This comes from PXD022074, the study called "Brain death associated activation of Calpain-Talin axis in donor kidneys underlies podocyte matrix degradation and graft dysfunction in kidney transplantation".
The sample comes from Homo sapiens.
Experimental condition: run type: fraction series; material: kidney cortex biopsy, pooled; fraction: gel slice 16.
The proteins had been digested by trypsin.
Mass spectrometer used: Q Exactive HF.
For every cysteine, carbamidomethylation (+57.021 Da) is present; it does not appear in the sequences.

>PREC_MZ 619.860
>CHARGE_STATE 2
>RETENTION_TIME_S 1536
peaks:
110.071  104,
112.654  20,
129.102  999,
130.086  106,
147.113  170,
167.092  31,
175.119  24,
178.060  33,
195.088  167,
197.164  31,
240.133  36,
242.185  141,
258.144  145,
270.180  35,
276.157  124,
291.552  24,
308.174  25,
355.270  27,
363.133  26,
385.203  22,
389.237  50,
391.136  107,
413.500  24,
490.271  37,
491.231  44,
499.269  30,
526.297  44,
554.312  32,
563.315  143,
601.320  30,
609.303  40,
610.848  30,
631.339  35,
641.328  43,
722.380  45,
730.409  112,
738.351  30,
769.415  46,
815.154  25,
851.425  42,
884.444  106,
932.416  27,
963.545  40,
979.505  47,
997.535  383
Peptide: LKLDKDHLEK, probability 0.99
Elemental formula: C55H95N15O17
Calculated monoisotopic mass: 1237.7030 Da
Explained intensity: 73%
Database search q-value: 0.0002
Source protein: Tryptophan--tRNA ligase, mitochondrial (WARS2, Q9UGM6)
Position in protein: 324-333
Taxon: Homo sapiens
Order not shown by the fragments: none
Assigned peaks:
| m/z | ion |
|---|---|
| 129.10 | y(1)-18 |
| 997.54 | y(8) |
| 147.11 | y(1) |
| 258.14 | y(2)-18 |
| 563.32 | y(9)^2+ |
| 242.19 | b(2) |
| 276.16 | y(2) |
| 130.09 | y(1)-17 |
| 884.44 | y(7) |
| 110.07 | immonium H |
| 389.24 | y(3) |
| 979.51 | y(8)-18 |
| 769.42 | y(6) |
| 526.30 | y(4) |
| 641.33 | y(5) |
| 963.55 | b(8) |
| 490.27 | y(8)-18^2+ |
| 554.31 | y(9)-18^2+ |
| 499.27 | y(8)^2+ |
| 610.85 | prec-18^2+ |
| 355.27 | b(3) |